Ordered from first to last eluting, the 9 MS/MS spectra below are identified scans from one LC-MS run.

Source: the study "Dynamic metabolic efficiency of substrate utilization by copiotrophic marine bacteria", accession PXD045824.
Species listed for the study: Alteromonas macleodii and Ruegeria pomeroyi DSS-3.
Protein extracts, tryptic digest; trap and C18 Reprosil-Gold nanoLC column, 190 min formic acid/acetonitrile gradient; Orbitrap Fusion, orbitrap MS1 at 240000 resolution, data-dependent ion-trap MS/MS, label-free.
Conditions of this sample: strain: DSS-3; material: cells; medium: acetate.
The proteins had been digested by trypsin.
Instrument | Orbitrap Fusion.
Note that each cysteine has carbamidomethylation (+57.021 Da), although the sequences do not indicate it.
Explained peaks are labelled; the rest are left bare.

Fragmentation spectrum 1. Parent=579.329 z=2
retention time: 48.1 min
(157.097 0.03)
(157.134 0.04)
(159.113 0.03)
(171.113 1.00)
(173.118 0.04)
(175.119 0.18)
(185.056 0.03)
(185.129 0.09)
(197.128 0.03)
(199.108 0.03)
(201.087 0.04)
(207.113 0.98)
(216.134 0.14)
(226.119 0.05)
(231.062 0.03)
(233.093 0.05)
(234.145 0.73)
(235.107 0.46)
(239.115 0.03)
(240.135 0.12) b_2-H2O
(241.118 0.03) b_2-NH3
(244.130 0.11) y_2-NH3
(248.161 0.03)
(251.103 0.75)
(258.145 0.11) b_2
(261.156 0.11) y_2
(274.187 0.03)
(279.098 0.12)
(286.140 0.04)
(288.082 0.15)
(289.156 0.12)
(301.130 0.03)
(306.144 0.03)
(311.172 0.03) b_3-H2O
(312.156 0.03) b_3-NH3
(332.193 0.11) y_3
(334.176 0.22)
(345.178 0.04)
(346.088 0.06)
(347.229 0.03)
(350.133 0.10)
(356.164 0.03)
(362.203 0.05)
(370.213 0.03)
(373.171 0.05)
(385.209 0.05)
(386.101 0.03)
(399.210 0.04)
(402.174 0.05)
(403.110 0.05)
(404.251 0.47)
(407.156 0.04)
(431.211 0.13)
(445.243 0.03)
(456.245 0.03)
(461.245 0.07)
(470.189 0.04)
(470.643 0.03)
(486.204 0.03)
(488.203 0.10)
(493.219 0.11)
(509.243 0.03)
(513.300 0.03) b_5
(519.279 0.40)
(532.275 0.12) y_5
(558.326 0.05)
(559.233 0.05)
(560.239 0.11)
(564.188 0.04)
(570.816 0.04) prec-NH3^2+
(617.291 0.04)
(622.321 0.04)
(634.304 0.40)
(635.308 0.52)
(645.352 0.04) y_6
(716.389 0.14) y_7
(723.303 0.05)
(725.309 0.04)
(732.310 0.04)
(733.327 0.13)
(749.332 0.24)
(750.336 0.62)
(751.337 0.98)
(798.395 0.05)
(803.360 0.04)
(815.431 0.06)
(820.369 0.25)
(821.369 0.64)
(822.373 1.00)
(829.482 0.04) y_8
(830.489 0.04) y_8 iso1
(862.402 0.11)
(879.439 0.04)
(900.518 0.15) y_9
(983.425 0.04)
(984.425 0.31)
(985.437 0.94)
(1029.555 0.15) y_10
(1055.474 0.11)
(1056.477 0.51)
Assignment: KEALAIAEANK, fairly high
PTMs: none
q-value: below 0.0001
Protein: Small ribosomal subunit protein uS2 (rpsB, Q5LRZ4)

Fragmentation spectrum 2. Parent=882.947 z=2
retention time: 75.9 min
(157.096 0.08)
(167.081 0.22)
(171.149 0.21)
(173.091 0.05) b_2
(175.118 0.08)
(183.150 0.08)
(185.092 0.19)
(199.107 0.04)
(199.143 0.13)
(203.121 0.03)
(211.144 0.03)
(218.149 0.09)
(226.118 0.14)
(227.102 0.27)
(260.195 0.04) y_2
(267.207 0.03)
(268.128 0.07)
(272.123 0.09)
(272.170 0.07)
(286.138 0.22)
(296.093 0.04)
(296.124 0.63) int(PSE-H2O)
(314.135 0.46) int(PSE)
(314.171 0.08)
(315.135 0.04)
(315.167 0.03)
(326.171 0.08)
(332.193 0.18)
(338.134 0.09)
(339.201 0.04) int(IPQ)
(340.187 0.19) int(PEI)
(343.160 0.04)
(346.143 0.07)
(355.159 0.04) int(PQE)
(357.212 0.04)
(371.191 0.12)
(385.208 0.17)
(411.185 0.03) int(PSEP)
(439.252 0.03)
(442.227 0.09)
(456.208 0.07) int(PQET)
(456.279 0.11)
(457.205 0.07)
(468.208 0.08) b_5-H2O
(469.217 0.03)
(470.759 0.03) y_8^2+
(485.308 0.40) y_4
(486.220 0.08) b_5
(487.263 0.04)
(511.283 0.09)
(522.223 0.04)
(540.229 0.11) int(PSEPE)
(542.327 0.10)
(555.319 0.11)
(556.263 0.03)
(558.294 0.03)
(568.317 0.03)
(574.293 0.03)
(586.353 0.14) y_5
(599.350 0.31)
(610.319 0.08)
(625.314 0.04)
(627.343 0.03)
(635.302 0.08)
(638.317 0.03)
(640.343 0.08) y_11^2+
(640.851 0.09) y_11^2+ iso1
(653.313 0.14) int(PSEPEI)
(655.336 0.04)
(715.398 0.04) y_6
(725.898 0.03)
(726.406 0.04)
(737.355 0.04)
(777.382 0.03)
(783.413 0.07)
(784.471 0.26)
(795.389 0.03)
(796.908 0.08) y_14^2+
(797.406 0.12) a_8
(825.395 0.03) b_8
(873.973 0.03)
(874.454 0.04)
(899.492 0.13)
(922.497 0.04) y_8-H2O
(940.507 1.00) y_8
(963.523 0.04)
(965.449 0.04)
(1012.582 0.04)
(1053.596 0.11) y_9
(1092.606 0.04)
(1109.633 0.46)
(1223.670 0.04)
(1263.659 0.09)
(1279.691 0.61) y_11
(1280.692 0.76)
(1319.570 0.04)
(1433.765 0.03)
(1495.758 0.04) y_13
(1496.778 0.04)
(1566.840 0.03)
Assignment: TAPSEPEIPQETPQLK, fairly high
PTMs: none
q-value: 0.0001
Protein: Uncharacterized protein (SPO1407, Q5LTK7)
Likely co-fragmented peptide: VVDGLGNPIDGKGPINAK, charge 2, m/z 882.48; its peaks: b_2 199.143, y_2 218.149, b_3 314.171, y_3 332.193, b_4 371.191, y_5 542.327, y_6 599.350, b_7 655.336, y_9 899.492, y_11 1109.633, y_12 1223.670, y_13 1280.692

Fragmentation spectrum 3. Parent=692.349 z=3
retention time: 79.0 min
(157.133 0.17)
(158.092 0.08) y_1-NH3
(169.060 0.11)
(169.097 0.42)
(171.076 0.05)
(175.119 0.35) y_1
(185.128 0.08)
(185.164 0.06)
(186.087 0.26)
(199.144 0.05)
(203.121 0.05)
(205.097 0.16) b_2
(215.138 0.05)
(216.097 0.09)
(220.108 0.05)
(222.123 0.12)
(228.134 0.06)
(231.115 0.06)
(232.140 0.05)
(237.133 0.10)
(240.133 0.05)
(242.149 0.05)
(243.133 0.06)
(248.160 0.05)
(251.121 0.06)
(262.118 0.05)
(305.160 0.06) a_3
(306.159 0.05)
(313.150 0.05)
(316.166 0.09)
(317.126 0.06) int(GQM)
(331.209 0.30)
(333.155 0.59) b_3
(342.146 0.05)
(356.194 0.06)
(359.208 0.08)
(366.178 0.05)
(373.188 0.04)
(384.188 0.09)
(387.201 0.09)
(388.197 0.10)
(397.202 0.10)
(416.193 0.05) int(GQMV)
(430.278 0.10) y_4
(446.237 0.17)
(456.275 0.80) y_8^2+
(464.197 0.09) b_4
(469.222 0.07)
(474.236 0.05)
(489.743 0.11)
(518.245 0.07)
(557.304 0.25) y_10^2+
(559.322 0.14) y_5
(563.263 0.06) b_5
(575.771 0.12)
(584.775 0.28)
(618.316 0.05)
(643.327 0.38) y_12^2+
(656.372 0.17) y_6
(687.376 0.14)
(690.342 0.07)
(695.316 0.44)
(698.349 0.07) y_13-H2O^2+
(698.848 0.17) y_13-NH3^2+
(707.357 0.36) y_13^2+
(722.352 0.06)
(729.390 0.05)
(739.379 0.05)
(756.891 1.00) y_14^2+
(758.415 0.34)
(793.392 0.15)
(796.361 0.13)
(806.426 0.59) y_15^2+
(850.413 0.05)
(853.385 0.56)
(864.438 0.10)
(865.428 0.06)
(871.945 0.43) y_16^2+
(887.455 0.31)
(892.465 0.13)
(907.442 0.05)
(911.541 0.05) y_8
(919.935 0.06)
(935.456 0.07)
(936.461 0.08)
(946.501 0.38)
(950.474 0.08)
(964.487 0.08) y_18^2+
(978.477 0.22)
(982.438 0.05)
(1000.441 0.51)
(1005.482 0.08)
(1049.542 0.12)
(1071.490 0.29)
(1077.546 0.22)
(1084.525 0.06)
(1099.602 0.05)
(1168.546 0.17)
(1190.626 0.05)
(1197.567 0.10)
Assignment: FGQMVVQGDSDVRPEAIAR, high
PTMs: none
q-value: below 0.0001
Protein: Outer membrane protein, OMP85 family (SPO0868, Q5LV34)

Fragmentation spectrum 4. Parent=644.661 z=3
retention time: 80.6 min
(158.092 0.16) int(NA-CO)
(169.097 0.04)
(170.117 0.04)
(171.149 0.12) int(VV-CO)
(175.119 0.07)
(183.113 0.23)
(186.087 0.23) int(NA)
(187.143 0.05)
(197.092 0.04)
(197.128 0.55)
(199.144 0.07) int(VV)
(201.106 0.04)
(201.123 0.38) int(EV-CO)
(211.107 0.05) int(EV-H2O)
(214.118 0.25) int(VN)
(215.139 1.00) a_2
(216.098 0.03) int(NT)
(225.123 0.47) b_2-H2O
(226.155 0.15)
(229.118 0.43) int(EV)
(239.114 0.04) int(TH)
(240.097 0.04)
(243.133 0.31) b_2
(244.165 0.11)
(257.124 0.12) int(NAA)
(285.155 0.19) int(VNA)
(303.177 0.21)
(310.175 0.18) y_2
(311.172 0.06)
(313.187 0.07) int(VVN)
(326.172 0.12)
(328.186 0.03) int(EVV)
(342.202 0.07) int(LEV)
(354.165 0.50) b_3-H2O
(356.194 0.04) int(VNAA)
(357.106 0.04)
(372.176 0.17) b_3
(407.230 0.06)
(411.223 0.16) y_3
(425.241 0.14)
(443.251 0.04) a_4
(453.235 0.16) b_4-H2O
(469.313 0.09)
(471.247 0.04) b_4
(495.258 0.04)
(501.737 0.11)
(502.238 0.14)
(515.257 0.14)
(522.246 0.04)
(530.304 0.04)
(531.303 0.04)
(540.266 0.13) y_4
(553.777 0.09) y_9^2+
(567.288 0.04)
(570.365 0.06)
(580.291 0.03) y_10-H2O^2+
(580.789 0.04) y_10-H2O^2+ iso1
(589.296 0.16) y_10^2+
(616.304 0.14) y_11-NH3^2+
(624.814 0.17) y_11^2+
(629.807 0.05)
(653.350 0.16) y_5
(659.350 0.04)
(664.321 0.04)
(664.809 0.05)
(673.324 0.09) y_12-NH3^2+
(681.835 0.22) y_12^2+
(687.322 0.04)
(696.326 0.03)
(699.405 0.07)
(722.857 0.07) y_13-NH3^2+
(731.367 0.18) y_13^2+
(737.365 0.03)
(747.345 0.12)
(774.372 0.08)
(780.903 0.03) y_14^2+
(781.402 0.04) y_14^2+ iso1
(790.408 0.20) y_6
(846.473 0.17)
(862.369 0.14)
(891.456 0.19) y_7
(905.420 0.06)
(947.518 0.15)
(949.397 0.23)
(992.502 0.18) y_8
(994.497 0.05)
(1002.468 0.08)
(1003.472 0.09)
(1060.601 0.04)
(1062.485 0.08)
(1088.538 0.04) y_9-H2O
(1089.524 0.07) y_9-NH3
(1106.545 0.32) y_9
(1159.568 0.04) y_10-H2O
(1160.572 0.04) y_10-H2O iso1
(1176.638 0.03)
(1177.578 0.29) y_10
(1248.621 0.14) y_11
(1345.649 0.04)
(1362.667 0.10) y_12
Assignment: ELEVVNAANTTHLETYK, high
PTMs: none
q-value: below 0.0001
Protein: NADP-dependent malic enzyme (maeB, Q5LWG9)

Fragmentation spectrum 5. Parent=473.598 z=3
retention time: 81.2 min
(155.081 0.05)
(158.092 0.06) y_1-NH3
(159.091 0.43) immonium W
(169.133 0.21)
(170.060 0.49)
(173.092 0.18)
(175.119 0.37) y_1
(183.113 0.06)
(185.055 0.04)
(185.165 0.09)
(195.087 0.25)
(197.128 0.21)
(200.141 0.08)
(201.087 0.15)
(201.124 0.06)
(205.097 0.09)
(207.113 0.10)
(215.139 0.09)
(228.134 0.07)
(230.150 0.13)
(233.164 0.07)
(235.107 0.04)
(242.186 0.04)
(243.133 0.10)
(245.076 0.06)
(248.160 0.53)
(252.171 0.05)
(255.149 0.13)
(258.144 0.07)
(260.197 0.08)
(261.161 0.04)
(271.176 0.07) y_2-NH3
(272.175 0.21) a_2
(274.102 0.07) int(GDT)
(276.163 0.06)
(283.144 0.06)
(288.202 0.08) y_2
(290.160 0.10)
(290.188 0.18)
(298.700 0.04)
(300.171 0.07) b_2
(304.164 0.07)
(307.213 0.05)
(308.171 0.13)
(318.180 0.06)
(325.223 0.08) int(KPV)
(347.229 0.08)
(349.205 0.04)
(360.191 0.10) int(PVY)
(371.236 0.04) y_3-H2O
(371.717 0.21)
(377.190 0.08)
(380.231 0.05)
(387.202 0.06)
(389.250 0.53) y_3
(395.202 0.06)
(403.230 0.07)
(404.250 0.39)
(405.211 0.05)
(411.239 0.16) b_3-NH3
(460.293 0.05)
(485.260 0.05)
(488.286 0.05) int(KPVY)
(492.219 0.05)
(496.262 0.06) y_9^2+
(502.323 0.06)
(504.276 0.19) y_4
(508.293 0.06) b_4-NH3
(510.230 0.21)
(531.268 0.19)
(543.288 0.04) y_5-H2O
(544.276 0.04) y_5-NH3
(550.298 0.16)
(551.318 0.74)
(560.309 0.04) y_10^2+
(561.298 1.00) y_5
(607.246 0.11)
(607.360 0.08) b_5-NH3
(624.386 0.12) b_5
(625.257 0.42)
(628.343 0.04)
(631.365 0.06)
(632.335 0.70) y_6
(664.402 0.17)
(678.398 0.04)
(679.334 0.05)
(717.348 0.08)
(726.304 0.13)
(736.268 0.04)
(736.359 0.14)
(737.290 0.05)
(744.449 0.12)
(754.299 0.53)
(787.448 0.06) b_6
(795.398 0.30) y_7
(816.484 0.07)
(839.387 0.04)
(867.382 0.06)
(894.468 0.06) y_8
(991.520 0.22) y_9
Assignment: WLKPVYAGDTLR, high
PTMs: none
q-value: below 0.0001
Protein: Uncharacterized protein (SPO0355, Q5LXD5)
Likely co-fragmented peptide: HGLSDDEIFGVTK, charge 3, m/z 473.24; its peaks: b_2 195.087, y_2 248.160, b_3 308.171, y_3 347.229, b_4 395.202, y_4 404.250, b_5 510.230, y_5 551.318, b_6 625.257, y_6 664.402, b_7 754.299, b_8 867.382

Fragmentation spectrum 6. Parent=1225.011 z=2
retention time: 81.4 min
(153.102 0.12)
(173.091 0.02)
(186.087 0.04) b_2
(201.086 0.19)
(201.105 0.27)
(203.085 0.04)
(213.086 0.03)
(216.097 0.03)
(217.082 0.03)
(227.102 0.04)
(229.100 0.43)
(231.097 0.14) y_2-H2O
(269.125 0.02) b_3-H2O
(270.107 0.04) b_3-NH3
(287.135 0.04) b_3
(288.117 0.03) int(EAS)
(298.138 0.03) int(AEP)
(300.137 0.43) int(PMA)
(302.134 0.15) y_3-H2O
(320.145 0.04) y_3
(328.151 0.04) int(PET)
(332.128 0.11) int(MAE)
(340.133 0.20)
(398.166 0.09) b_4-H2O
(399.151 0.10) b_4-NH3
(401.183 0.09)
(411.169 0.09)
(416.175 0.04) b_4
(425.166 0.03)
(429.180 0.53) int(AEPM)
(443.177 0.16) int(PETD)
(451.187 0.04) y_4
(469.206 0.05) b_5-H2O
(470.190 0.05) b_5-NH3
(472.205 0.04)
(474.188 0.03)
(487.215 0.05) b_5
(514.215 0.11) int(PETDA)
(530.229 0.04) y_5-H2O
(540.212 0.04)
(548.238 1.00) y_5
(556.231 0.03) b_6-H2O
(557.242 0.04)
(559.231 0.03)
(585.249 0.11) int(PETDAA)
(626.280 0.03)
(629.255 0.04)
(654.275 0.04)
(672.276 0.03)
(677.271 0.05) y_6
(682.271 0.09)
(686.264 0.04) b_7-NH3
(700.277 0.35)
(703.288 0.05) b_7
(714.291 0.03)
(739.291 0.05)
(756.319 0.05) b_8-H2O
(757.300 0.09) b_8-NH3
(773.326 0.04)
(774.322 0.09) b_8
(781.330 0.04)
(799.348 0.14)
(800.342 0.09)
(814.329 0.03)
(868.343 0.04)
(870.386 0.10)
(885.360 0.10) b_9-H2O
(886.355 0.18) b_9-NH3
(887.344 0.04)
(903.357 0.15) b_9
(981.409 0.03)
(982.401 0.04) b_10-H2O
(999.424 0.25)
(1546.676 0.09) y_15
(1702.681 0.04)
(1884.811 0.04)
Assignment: ANTEASEAEPETDAADVAEPMAET, fairly high
PTMs: none
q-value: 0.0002
Protein: SapC protein, putative (SPO2717, Q5LPX9)

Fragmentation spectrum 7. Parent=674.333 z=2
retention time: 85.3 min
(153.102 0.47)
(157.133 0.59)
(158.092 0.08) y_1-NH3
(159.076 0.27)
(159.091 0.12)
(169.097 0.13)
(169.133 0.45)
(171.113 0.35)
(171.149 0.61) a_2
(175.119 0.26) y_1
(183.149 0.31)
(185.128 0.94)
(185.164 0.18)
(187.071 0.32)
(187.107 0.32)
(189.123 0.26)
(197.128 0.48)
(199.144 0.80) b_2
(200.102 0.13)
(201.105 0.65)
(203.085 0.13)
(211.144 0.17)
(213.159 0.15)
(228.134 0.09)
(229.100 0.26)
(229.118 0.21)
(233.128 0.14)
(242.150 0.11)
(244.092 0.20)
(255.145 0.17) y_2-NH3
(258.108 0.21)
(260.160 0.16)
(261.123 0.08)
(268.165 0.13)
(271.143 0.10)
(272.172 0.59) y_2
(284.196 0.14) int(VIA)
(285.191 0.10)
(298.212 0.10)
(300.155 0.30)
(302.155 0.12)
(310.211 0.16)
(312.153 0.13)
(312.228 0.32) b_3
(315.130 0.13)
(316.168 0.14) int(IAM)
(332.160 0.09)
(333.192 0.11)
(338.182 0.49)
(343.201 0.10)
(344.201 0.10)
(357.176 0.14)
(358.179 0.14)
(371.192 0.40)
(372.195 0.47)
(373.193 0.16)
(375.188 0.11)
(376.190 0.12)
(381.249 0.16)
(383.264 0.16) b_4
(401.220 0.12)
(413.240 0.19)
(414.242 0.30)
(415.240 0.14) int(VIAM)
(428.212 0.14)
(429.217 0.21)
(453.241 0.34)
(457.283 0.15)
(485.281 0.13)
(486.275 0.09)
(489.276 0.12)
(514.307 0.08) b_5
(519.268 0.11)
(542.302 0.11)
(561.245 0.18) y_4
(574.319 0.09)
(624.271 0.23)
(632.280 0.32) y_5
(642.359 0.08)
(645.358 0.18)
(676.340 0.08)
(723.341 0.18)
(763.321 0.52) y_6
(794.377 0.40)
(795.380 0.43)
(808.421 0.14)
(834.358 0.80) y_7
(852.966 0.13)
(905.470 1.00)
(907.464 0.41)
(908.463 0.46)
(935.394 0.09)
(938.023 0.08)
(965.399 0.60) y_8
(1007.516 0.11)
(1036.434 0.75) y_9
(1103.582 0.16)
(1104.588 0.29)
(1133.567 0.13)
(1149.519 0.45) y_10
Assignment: VVIAMAMACEPR, high
PTMs: only the fixed ones
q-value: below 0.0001
Protein: Glutathione import ATP-binding protein GsiA (SPO2813, Q5LPN5)
Likely co-fragmented peptide: DVPMPYAANLEK, charge 2, m/z 674.33; its peaks: b_3 312.153, y_5 574.319, y_6 645.358, y_7 808.421, y_8 905.470, y_10 1133.567

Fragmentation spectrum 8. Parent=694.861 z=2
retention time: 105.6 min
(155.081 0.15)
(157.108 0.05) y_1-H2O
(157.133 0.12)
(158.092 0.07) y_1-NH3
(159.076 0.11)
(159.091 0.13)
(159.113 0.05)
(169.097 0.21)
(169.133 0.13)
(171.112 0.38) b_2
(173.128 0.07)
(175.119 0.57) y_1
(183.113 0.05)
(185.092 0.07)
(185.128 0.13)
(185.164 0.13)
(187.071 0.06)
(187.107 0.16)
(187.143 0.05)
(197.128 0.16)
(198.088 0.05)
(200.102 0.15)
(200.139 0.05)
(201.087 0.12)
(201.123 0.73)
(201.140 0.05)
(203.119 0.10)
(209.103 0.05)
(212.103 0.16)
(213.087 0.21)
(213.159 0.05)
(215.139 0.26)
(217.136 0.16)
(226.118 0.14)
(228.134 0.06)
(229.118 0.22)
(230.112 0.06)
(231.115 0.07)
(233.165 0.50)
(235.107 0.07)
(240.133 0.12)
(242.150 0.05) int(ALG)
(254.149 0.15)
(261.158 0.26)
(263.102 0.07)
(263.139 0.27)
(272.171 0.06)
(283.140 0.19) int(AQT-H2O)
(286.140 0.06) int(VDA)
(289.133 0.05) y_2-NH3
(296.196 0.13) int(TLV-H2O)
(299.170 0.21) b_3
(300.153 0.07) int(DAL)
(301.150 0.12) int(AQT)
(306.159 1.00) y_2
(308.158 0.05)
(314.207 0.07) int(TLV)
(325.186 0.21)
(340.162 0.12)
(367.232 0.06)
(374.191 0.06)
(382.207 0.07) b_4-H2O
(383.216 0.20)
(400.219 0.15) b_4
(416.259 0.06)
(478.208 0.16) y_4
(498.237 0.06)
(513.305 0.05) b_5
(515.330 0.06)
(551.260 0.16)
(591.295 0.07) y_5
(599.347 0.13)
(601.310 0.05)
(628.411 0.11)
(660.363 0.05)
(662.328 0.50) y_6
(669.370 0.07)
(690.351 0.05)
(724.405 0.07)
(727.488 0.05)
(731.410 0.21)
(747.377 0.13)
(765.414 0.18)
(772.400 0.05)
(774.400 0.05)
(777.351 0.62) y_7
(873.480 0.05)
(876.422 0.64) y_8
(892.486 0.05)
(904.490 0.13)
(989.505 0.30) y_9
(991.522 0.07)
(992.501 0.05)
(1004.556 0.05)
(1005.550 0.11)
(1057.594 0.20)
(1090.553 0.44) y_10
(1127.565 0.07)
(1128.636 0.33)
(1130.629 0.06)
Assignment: VAQTLVDALGDMR, high
PTMs: none
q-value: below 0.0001
Protein: Paraquat-inducible protein, putative (SPO1249, Q5LU11)
Likely co-fragmented peptide: FLAGGTDVLVQLR, charge 2, m/z 694.90; its peaks: b_2 261.158, y_3 416.259, y_4 515.330, y_5 628.411, y_10 1057.594, y_11 1128.636

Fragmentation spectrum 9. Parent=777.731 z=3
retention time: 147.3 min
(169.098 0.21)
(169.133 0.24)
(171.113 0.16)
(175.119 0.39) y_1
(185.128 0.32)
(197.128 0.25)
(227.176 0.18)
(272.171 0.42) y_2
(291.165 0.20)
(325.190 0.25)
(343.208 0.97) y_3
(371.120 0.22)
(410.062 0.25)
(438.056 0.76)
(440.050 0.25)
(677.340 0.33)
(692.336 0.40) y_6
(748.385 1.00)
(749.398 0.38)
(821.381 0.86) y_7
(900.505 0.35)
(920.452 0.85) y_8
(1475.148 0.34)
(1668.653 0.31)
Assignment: VDGQTSLAALVDQLVEAYDAPR, fairly high
PTMs: none
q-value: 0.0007
Protein: PqqA binding protein (pqqD, Q5LTB3)